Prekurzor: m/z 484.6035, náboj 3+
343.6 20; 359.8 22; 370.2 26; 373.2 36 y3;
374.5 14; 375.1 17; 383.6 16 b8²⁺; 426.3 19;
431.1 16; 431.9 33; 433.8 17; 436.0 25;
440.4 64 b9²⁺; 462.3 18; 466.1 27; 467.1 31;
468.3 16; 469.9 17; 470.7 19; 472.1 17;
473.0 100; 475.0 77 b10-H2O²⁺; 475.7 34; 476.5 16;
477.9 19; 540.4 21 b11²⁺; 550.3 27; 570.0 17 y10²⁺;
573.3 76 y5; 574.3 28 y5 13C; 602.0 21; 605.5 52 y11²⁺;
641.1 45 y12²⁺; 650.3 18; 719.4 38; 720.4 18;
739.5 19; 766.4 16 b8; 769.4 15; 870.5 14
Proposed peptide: GNAATHTLISLTPR [fairly confident]
PTMs: none | Molecular formula: C62H106N20O20 | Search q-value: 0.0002 | Taxon: Ceratopteris richardii | Observed mass: 1450.789 Da | Residues whose order the peaks leave open: G1-N2, T5-L8, S10-L11, T12-R14

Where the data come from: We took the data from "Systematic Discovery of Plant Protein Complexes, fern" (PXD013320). Sampled organism(s): Ceratopteris richardii. Experimental condition: run type: fraction series; material: frond extract; extract: native extract, size exclusion chromatography. The digestion used trypsin. Measured on Orbitrap Fusion. Fragment masses are of low resolution, good to about 0.5 m/z.